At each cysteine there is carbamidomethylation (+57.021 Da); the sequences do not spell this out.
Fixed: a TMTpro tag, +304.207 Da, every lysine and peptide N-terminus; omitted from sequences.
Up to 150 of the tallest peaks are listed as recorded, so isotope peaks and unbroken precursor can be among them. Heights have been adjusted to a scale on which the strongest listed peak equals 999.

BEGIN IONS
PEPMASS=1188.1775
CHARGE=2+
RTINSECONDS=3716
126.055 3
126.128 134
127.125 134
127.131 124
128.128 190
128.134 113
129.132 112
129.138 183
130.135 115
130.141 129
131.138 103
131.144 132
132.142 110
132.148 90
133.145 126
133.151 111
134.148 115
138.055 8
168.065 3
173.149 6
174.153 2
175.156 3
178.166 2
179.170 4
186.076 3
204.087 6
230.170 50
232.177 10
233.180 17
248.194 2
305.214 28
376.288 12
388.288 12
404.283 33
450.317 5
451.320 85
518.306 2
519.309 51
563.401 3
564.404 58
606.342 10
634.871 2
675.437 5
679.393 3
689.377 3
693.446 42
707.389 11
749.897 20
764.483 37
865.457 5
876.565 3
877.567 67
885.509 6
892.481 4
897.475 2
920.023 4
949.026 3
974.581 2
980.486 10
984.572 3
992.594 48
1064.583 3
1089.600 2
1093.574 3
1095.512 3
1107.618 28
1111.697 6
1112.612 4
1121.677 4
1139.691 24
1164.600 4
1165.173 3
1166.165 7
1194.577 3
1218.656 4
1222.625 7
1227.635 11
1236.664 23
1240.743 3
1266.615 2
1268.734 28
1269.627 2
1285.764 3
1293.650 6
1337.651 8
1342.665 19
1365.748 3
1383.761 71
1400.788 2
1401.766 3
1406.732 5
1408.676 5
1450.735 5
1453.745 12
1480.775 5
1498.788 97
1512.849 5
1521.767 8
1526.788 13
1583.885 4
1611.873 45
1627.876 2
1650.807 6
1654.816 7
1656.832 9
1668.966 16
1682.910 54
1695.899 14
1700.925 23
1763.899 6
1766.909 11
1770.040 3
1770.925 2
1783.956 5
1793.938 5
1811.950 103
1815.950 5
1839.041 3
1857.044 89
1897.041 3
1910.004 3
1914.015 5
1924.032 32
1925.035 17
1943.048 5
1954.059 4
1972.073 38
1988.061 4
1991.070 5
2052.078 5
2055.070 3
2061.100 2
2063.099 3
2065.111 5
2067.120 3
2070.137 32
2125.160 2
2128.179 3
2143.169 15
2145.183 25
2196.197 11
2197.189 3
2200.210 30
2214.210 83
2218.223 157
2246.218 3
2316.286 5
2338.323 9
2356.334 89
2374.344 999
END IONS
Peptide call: VDSTKEDDLAELK
How sure: 99%
Elemental formula: C85[13C]21H178N18[15N]6O35
Theoretical neutral mass: 2374.3413 Da
Error: -0.4 ppm
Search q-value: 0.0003
Taxon: Rattus norvegicus
Precursor neutral mass: 2374.340 Da
Order taken from the database: none
Fragment annotation:
126.13,reporter
127.13,reporter
127.13,reporter
128.13,reporter
128.13,reporter
129.13,reporter
129.14,reporter
130.14,reporter
130.14,reporter
131.14,reporter
131.14,reporter
132.14,reporter
132.15,reporter
133.15,reporter
133.15,reporter
134.15,reporter
305.21,cleaved tag
376.29,a1
404.28,b1
451.32,y1
519.31,b2
564.40,y2
606.34,b3
634.87,b6++
675.44,y3-H2O
679.39,a4
689.38,b4-H2O
693.45,y3
707.39,b4
749.90,b8++
764.48,y4
877.57,y5
885.51,y10++
897.48,b11-H2O++
920.02,y11-H2O++
974.58,y6-H2O
992.59,y6
1107.62,y7
1111.70,a5
1121.68,b5-H2O
1139.69,b5
1218.66,y8-H2O
1236.66,y8
1240.74,a6
1268.73,b6
1365.75,b7-H2O
1383.76,b7
1480.78,b8-H2O
1498.79,b8
1583.89,a9
1611.87,b9
1668.97,y9
1682.91,b10
1783.96,a11
1793.94,b11-H2O
1811.95,b11
1839.04,y11-H2O
1857.04,y11
1954.06,y12-H2O
1972.07,y12

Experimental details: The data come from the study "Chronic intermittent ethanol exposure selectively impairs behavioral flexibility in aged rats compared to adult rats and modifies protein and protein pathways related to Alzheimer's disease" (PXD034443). The sample analysed here came from Rattus norvegicus. Sample details: material: hippocampus; time: young adult (8 weeks old at start); tmt mix: ethanol gavage and water gavage rats; fraction: 19. The enzyme used for digestion was trypsin. Instrument of acquisition: Q Exactive HF.